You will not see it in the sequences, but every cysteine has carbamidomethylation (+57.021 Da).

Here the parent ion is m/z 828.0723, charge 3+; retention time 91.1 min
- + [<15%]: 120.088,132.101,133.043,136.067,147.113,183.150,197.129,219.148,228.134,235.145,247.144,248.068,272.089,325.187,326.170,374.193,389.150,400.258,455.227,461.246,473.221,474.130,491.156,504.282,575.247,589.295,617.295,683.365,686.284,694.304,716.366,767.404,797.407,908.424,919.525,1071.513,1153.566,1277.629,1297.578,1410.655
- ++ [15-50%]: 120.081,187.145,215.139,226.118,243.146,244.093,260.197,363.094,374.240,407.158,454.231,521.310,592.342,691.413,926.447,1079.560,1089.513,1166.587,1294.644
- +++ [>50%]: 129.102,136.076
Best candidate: LTEEPINEYVQSCDIVAFNKI
Certainty: 90%
Modifications: only the fixed ones; Molecular formula: C110H172N26O37S; Calculated mass: 2481.2097 Da; Precursor mass error: -5.9 ppm; Explained intensity: 76%; Bond coverage: 16 of 20; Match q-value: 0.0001; Observed mass: 2481.195 Da; Order taken from the database: L1-T2, P5-I6, D14-I15
Peaks accounted for: 132.101: y1; 260.197: y2; 374.240: y3; 521.310: y4; 592.342: y5; 691.413: y6; 919.525: y8; 1079.560: y9; 1166.587: y10; 1294.644: y11; 215.139: b2; 473.221: b4; 683.365: b6; 797.407: b7; 926.447: b8; 1089.513: b9; 504.282: y4-NH3; 1277.629: y11-NH3; 197.129: b2-H2O; 326.170: b3-H2O; 908.424: b8-H2O; 1071.513: b9-H2O; 187.145: a2; 228.134: internal IN; 243.146: internal NK; 244.093: internal NE; 248.068: internal SC; 325.187: internal PIN; 363.094: internal SCD; 389.150: internal CDI; 407.158: internal NEY; 454.231: internal EPIN; 491.156: internal QSCD; 617.295: internal PINEY; 716.366: internal PINEYV; 120.081: immonium F; 133.043: immonium C(cam); 136.076: immonium Y

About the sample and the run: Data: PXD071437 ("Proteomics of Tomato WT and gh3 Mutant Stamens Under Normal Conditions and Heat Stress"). Material from Solanum lycopersicum was analysed. Sample conditions: strain: Micro-Tom; material: stamens from 10 mm floral buds. Protease for the digest: trypsin. Spectra from Q Exactive.